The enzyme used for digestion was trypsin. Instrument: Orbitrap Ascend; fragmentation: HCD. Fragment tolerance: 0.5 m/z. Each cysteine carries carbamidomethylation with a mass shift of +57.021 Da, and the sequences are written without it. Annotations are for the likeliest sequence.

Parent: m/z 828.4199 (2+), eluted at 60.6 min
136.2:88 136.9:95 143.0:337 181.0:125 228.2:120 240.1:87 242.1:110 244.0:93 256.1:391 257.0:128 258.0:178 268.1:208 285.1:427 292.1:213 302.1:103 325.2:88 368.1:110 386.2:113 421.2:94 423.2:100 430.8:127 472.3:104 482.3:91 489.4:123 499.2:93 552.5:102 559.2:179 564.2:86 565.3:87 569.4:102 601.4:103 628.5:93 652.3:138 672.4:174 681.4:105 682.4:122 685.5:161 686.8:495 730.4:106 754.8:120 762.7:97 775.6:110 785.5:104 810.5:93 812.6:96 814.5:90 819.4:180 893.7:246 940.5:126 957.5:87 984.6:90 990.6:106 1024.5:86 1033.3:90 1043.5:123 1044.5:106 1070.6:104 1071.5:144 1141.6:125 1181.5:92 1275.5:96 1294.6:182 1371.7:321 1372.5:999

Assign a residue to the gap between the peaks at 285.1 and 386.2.
Observed 101.1, residue mass 101.0, matched to threonine (T).

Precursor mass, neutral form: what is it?
Result 1654.825 Da; calc: (m/z − 1.00728) × 2.

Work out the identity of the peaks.
y2	242.1
y4	472.3
y5	559.2
y6	672.4
y7	785.5
y9	957.5
y10	1070.6
y11	1141.6
y13	1371.7
y13 2+	686.8
b2	285.1
b3	386.2
b9	984.6
y9-NH3	940.5
b6-H2O	681.4
precursor-H2O 2+	819.4

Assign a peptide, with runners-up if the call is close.
FHTEALTALLSDDSK(+8)
ID confidence: 0.99

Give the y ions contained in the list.
y2, y4, y5, y6, y7, y9, y10, y11 and y13.

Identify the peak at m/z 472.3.
The peak at m/z 472.3 is assigned to y4, which represents the last 4 residues (DDSK), charge 1+.

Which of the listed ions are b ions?
b2, b3 and b9.

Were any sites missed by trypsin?
Zero missed sites.